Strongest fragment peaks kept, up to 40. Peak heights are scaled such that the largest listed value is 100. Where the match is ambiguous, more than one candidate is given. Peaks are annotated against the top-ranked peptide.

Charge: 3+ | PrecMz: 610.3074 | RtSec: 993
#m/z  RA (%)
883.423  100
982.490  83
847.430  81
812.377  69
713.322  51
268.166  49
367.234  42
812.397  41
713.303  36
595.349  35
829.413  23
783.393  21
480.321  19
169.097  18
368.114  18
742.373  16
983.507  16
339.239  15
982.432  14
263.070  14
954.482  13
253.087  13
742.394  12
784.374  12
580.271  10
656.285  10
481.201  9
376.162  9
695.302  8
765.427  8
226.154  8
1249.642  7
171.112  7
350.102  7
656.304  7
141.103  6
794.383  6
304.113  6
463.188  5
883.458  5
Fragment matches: 141.103 (internal AP-CO) | 169.097 (internal AP) | 171.112 (b2) | 253.087 (y2) | 263.070 (internal DM(+15.99)) | 268.166 (b3) | 350.102 (y3-H2O) | 367.234 (internal VPAV) | 368.114 (y3) | 463.188 (y4-H2O) | 480.321 (internal PAVVI) | 481.201 (y4) | 580.271 (y5) | 595.349 (internal PAVVID) | 829.413 (y8-H2O) | 847.430 (y8) | 883.423 (b9) | 982.490 (b10) | 1249.642 (b13)
Interpretation: VAPKGDEEGVPAVVIDM(+15.99)S
Assignment confidence: good
Modified residues: oxidation on M17
Chemical formula: C78H129N19O29S
Monoisotopic mass: 1827.8924 Da
Intensity explained: 59%
From protein: Plastin-2 (LCP1, P13796)
Residues: 306-323
Residues whose order the peaks leave open: V1-A2, K4-G9, P11-V13, M17-S18

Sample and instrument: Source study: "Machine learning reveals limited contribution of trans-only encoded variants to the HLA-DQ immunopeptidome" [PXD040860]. Sample species: Homo sapiens. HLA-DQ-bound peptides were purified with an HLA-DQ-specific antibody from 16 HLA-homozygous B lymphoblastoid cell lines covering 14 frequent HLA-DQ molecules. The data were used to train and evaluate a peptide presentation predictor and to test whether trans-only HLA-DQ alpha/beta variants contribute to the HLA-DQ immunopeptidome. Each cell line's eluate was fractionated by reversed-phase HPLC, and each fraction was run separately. Experimental condition: run type: fraction series; strain: IHW09090; material: HLA-homozygous B lymphoblastoid cells; medium: RPMI with 15% fetal bovine serum and sodium pyruvate; extract: HLA-DQ-bound peptides (SPVL3 antibody affinity eluate); fraction: RP-HPLC fraction 22. The peptides were measured without protease digestion. The instrument in this experiment was TripleTOF 5600.